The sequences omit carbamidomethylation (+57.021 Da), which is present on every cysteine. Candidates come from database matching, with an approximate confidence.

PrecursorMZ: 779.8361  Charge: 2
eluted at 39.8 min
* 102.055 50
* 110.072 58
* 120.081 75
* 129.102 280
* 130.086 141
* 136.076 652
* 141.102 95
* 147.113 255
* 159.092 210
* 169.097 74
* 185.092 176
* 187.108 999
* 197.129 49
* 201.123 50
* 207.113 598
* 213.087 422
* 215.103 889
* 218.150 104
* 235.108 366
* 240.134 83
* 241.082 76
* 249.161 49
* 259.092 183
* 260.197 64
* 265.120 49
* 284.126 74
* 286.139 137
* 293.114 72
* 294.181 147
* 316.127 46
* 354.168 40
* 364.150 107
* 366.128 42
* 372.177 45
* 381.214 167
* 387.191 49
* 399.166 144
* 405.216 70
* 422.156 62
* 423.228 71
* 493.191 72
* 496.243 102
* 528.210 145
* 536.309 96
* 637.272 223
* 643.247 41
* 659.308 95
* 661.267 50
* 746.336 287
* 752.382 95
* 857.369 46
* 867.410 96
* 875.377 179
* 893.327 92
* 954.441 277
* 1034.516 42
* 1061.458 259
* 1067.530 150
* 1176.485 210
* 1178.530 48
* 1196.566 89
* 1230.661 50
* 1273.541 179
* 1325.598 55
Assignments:
187.108,a2+
215.103,b2+
136.076,immonium Y
207.113,internal YA-CO
213.087,internal PD
235.108,internal YA
746.336,y6+
129.102,y1-H2O+
1061.458,y8+
147.113,y1+
637.272,y10++
159.092,immonium W
1176.485,y9+
875.377,y7+
1273.541,y10+
185.092,internal PD-CO
381.214,y3+
528.210,internal PDWE
399.166,internal PDW
130.086,y1-NH3+
286.139,b3+
218.150,y2+
496.243,y4+
141.102,internal AP-CO
659.308,y5+
169.097,internal AP
284.126,internal APD
102.055,immonium E
201.123,y2-NH3+
857.369,y7-H2O+
316.127,internal WE
366.128,internal SYD
Peptide matches:
  DVAPDWESYDYAK	near certain
Modified residues: none
Calculated monoisotopic mass: 1557.6624 Da
Mass error: -3.0 ppm
Share of listed intensity explained: 75%
Bond coverage: 11 of 12
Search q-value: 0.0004
Protein: Elongation factor 1-gamma 1 (CAM1, P29547)
Taxon: Saccharomyces cerevisiae
Precursor neutral mass: 1557.658 Da

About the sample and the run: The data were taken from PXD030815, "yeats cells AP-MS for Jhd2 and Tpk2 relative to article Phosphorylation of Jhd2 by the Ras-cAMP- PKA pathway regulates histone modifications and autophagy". Sample from Saccharomyces cerevisiae. Conditions of this sample: material: affinity-purified protein complexes from cell lysate; medium: YPD rich medium; time: grown to OD600 1.0; extract: anti-FLAG or IgG bead affinity purification, on-bead trypsin digest. The digestion used trypsin. How were the spectra acquired? On Q Exactive HF, using HCD.